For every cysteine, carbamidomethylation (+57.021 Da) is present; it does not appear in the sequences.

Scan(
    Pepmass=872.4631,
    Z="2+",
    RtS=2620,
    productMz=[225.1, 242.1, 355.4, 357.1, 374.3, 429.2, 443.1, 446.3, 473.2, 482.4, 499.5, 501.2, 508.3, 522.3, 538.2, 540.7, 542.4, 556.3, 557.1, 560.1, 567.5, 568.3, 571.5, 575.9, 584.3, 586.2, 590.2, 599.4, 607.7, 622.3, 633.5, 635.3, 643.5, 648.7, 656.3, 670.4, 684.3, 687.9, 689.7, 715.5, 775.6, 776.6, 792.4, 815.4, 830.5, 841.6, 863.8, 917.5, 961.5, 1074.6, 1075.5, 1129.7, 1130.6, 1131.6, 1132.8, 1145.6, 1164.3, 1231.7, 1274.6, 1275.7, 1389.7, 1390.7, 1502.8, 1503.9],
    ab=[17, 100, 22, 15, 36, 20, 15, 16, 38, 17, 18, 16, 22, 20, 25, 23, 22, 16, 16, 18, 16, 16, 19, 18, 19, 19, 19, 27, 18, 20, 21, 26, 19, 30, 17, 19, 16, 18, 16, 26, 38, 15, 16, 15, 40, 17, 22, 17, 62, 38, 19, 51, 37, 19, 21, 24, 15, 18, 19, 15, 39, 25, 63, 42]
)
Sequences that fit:
1. LQIDEALMDELVNIK [99%]
Theoretical neutral mass: 1742.9124 Da | Precursor mass error: -0.5 ppm | Intensity explained: 44% | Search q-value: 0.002
Identified fragments:
225.1: b(2)-NH3
242.1: b(2)
355.4: b(3)
374.3: y(3)
473.2: y(4)
599.4: b(5)
670.4: b(6)
715.5: y(6)
830.5: y(7)
863.8: p-H2O 2+
961.5: y(8)
1074.6: y(9)
1075.5: y(9) 13C
1145.6: y(10)
1274.6: y(11)
1275.7: y(11) 13C
1389.7: y(12)
1390.7: y(12) 13C
1502.8: y(13)
1503.9: y(13) 13C

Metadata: Sample details: organism: enrichment culture (Acetobacterium wieringae and Comamonas sp.); material: cells; medium: H2/bicarbonate minimal medium; treatment: isoprene; time: 10 days. Protease: trypsin. Setup: Orbitrap Fusion Lumos, HCD. Expect fragment mass errors of up to 0.5 m/z.